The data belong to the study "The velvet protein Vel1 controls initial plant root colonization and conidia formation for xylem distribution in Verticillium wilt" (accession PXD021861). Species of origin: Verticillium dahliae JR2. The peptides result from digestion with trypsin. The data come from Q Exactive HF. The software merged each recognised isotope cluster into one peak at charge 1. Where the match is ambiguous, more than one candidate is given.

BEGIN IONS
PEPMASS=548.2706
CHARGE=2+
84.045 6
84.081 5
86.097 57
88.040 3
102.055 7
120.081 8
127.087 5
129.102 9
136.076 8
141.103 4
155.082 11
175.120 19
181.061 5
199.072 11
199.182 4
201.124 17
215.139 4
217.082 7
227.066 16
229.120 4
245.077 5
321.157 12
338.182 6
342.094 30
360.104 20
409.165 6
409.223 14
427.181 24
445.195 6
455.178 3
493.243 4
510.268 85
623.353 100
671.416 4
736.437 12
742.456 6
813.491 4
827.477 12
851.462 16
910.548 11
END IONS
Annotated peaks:
84.045,imm E-H2O
86.097,imm L/I
88.040,imm D
102.055,a1
136.076,imm Y
175.120,y1
201.124,internal DI-CO
215.139,internal IT
217.082,a2
227.066,b2-H2O
229.120,internal DI
245.077,b2
321.157,y2-NH3
338.182,y2
342.094,b3-H2O
360.104,b3
409.223,y3
455.178,b4-H2O
493.243,y4-NH3
510.268,y4
623.353,y5
736.437,y6
851.462,y7
Possible identities:
1) EDDIITAYR: 99%
PTMs: none; Elemental formula: C47H74N12O18; Calculated mass: 1094.5244 Da; Precursor error: +2.0 ppm; Cleavages seen: 7 of 8; Species: Verticillium dahliae; Neutral mass: 1094.527 Da; Residues the ladder does not order: E1-D2